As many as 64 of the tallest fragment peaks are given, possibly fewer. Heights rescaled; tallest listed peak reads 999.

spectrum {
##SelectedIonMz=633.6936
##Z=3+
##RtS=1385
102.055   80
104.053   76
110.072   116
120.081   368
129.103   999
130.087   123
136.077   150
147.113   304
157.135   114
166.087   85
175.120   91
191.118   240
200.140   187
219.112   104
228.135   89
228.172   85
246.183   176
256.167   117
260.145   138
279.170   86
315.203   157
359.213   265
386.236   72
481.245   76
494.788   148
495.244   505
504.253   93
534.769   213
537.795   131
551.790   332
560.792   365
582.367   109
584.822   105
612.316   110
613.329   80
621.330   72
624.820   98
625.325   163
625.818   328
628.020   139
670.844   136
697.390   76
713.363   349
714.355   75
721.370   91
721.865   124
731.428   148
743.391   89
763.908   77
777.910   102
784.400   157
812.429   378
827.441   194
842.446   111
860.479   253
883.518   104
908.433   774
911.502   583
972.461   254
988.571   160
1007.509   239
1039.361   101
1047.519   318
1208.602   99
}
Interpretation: VNRVEDVVKEGDTIVVK
Confidence in the match: 99%
Next best: nothing close
Chemical formula: C82H143N23O28
Calculated monoisotopic mass: 1898.0473 Da
Intensity explained: 38%
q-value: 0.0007
Protein match: Polyribonucleotide nucleotidyltransferase (pnp, A0A1M6B5I4)
Location: 676-692
Precursor neutral mass: 1898.059 Da
Stretches of unproven order: V1-D6
Peaks accounted for:
102.06: immonium E
129.10: y1-H2O
130.09: y1-NH3
147.11: y1
228.17: y2-H2O
246.18: y2
494.79: y9++
584.82: b10++
613.33: b11++
628.02: p-NH3+++
670.84: b12++
713.36: b6
721.37: b13++
731.43: y7
777.91: b14++
812.43: b7
827.44: b15++
860.48: y8
911.50: b8
988.57: y9

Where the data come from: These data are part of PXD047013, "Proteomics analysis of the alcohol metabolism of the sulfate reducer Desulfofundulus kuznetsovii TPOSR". Derived from Desulfofundulus sp. TPOSR. Experimental condition: strain: TPOSR (DSM 110707); genome: GCF_011393055.1; material: cells; treatment: methanol (20 mM) as electron donor; time: mid-exponential phase. Proteolytic enzyme: trypsin. Spectra were acquired by HCD fragmentation; the instrument was Orbitrap Exploris 480.